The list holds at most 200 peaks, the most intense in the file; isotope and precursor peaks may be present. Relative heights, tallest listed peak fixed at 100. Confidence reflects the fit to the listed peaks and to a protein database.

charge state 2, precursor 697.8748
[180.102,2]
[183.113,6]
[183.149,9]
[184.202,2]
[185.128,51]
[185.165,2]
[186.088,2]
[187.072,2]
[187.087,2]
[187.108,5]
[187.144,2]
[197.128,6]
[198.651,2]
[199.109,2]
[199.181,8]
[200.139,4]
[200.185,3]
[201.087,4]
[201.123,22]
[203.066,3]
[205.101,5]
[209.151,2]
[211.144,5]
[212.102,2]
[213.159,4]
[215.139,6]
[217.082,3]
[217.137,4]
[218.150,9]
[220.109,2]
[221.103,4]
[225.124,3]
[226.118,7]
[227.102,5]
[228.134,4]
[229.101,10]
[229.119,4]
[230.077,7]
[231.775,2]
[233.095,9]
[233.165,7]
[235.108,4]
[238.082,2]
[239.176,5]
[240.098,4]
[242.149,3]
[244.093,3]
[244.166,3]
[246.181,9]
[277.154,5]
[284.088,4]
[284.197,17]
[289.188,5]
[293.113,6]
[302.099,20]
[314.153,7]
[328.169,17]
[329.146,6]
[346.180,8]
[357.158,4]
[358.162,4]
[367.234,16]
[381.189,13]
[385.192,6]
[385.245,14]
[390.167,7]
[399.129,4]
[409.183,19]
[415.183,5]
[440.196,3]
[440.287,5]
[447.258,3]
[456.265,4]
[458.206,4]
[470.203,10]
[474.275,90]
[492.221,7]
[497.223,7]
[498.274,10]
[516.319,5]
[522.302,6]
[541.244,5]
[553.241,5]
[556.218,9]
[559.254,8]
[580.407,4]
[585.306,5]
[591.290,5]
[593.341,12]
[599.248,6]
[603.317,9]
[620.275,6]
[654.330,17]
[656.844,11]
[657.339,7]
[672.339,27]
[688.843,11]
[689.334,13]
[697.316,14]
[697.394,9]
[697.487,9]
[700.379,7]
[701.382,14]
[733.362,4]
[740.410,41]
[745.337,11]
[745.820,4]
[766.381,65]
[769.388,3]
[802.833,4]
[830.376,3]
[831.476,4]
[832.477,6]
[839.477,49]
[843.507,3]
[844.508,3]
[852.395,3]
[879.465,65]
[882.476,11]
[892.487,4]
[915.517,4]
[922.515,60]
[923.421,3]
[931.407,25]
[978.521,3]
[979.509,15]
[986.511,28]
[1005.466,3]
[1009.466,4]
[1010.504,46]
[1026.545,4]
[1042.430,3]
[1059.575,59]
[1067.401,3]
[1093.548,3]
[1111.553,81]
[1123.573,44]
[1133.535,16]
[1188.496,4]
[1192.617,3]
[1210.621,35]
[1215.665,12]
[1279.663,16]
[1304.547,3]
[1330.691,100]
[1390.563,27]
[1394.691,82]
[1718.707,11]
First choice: AIVTMIYEPMVK
Confidence: secure, 99%
Modifications: none | Monoisotopic mass: 1393.7349 Da | Precursor error: +0.1 ppm | Share of listed intensity explained: 31% | Bonds covered: 8 of 11 | Source protein: PX domain-containing protein LEC1 (LEC1, Q06839) | Taxon: Saccharomyces cerevisiae | Measured neutral mass: 1393.735 Da | Order taken from the database: A1-I2, P9-M10, V11-K12
Peaks accounted for: 185.128 is b2 | 246.181 is y2 | 284.197 is b3 | 328.169 is int PMV | 346.180 is int TMI | 367.234 is b4-H2O | 385.245 is b4 | 390.167 is int YEP | 456.265 is y4-H2O | 474.275 is y4 | 498.274 is b5-H2O | 585.306 is y5-H2O | 603.317 is y5 | 766.381 is y6 | 879.465 is y7 | 1010.504 is y8 | 1093.548 is y9-H2O | 1111.553 is y9 | 1192.617 is y10-H2O | 1210.621 is y10

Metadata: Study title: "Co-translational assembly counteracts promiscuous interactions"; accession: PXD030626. Source species: Saccharomyces cerevisiae. Sample details: material: affinity pull-down eluate. Enzyme used for proteolysis: trypsin. Recorded on Orbitrap Fusion Lumos. The peak lists were processed by MaxQuant, which moves fragments of known charge to their 1+ m/z.